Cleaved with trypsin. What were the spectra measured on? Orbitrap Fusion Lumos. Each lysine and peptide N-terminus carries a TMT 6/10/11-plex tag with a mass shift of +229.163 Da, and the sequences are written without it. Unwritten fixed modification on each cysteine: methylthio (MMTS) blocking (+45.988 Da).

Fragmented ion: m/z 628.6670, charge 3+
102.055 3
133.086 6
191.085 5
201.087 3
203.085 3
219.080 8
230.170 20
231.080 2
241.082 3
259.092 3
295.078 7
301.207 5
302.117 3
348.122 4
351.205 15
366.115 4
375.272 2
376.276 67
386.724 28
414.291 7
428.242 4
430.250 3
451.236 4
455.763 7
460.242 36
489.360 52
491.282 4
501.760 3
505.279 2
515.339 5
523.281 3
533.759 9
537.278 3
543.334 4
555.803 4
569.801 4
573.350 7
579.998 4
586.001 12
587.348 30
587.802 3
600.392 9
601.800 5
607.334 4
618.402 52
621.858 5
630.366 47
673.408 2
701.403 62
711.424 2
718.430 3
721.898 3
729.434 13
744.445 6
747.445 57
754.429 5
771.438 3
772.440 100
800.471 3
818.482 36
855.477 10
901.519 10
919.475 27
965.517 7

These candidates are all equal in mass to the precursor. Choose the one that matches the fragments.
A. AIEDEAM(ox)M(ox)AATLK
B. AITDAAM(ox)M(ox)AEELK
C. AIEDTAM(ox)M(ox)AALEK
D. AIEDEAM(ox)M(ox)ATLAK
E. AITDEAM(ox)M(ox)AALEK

Choice B (AITDAAM(ox)M(ox)AEELK). The b and y ion matches total 5 for A, 13 for B, 5 for C, 4 for D and 6 for E.

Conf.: 0.99
Annotation: 376.276 -> y1, 489.360 -> y2, 618.402 -> y3, 747.445 -> y4, 818.482 -> y5, 965.517 -> y6, 301.207 -> b1, 414.291 -> b2, 515.339 -> b3, 630.366 -> b4, 701.403 -> b5, 772.440 -> b6, 919.475 -> b7, 600.392 -> y3-H2O, 729.434 -> y4-H2O, 800.471 -> y5-H2O, 901.519 -> y6-CH4SO, 754.429 -> b6-H2O, 855.477 -> b7-CH4SO, 673.408 -> a5, 744.445 -> a6, 607.334 -> p-CH4SO+++, 191.085 -> int. AM(ox)-CO, 201.087 -> int. AE, 219.080 -> int. AM(ox), 241.082 -> int. EE-H2O, 259.092 -> int. EE, 295.078 -> int. M(ox)M(ox), 348.122 -> int. M(ox)AE, 366.115 -> int. AM(ox)M(ox), 102.055 -> imm E, 230.170 -> tag ion